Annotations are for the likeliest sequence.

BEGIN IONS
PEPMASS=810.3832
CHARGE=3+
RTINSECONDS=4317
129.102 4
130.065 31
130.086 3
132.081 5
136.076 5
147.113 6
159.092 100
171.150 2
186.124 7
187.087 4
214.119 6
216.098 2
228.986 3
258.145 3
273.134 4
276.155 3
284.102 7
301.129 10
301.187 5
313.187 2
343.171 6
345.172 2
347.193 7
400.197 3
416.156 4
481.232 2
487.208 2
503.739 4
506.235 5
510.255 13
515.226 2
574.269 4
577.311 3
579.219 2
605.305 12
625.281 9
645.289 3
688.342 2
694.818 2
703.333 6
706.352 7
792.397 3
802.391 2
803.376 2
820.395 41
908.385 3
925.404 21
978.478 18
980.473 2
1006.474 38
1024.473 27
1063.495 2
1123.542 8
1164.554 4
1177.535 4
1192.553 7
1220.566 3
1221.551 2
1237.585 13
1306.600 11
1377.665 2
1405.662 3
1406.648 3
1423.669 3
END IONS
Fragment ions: y1-H2O at 129.102 | y1-NH3 at 130.086 | immonium Y at 136.076 | y1 at 147.113 | immonium W at 159.092 | int. NV-CO at 186.124 | int. NV at 214.119 | int. TN at 216.098 | y2-H2O at 258.145 | int. NW-CO at 273.134 | y2 at 276.155 | int. NW at 301.129 | int. NVV at 313.187 | b3 at 343.171 | y3 at 347.193 | int. WNV at 400.197 | int. NWD at 416.156 | int. NWW at 487.208 | b8²⁺ at 503.739 | b4 at 506.235 | y4 at 510.255 | int. VNWD at 515.226 | a5 at 577.311 | int. NWDY at 579.219 | b5 at 605.305 | y5 at 625.281 | b10-NH3²⁺ at 645.289 | b6-H2O at 688.342 | b11-NH3²⁺ at 694.818 | b11²⁺ at 703.333 | b6 at 706.352 | a7 at 792.397 | b7-H2O at 802.391 | b7-NH3 at 803.376 | b7 at 820.395 | y7-NH3 at 908.385 | y7 at 925.404 | a8 at 978.478 | b8 at 1006.474 | y8 at 1024.473 | y9 at 1123.542 | a9 at 1164.554 | b9 at 1192.553 | y10-NH3 at 1220.566 | y10 at 1237.585 | b10 at 1306.600 | a11 at 1377.665 | b11 at 1405.662 | y11-NH3 at 1406.648 | y11 at 1423.669
Peptide call: RADYVTNWWNVVNWDYAEK, 99%
PTMs: none
Elemental formula: C113H153N29O32
Theoretical neutral mass: 2428.1236 Da
Precursor mass error: +1.7 ppm
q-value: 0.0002
Precursor neutral mass: 2428.128 Da

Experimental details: Sample details: organism: Metallosphaera javensis and Candidatus Micrarchaeota ARM-1; material: whole cells; treatment: co-culture with symbiont ARM-1. The protein sample was treated with trypsin for digestion. Data were collected with HCD fragmentation on Orbitrap Exploris 480.